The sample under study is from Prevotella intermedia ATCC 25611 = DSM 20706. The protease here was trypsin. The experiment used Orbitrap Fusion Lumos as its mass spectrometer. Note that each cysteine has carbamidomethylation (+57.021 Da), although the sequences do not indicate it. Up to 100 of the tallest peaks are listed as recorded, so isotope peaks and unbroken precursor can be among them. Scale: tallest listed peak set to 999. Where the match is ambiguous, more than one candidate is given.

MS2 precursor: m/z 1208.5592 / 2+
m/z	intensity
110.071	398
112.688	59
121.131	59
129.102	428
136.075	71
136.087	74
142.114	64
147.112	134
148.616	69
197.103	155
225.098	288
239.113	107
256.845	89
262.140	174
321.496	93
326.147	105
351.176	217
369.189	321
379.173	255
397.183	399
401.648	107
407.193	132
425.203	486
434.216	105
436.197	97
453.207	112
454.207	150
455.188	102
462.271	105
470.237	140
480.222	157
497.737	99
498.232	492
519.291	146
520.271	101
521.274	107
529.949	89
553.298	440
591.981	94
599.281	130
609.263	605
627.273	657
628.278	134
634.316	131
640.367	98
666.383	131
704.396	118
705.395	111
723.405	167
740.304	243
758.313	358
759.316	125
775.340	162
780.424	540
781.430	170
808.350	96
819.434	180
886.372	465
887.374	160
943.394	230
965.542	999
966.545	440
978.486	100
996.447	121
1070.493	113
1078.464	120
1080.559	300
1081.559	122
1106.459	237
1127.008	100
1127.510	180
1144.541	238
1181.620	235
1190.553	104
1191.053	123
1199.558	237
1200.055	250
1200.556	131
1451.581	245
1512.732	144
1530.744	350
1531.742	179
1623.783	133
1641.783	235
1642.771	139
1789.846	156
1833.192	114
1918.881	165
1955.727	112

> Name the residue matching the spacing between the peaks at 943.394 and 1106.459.
The gap amounts to 163.065; the matching residue is tyrosine (Y) at residue mass 163.063.

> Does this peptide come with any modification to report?
No, nothing to report.

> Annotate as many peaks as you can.
147.112  y1+ +K
262.140  y2+ +D
425.203  y3+ +Y
553.298  y4+ +K
666.383  y5+ +I
723.405  y6+ +G
780.424  y7+ +G
965.542  y9+ +GK
1080.559  y10+ +D
1181.620  y11+ +T
1530.744  y14+ +GYE
1789.846  y16+ +MQ
1918.881  y17+ +E
397.183  b4+
498.232  b5+ +T
627.273  b6+ +E
758.313  b7+ +M
886.372  b8+ +Q
943.394  b9+ +G
1106.459  b10+ +Y
1451.581  b13+ +ETD
129.102  y1-H2O+
407.193  y3-H2O+
1512.732  y14-H2O+
1641.783  y15-NH3+
1070.493  y19-NH3++
379.173  b4-H2O+
480.222  b5-H2O+
609.263  b6-H2O+
740.304  b7-H2O+
369.189  a4+
470.237  a5+
599.281  a6+
1078.464  a10+
1199.558  precursor-H2O++
197.103  internal-SH-CO
225.098  internal-SH
239.113  internal-HT
326.147  internal-TSH
455.188  internal-SHTE
462.271  internal-GIKY
110.071  immonium H
136.075  immonium Y
628.278  b6+ isotope
759.316  b7+ isotope
781.430  y7+ isotope
887.374  b8+ isotope
966.545  y9+ isotope
1081.559  y10+ isotope
1200.055  precursor-H2O++ isotope
1200.556  precursor-H2O++ 2nd isotope
1531.742  y14+ isotope

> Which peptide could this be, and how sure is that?
ATSHTEMQGYETDGKGGIKYDK
Confidence: 99%
Alternatives: -

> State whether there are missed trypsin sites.
2 in total, after K15 and K19.

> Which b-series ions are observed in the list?
b4, b5, b6, b7, b8, b9, b10 and b13.

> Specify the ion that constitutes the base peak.
Ion y9+ is the peak at m/z 965.542: the last 9 residues (GKGGIKYDK), charge 1+.

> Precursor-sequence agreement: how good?
Calc. m/z 1208.5579, error +1.1 ppm.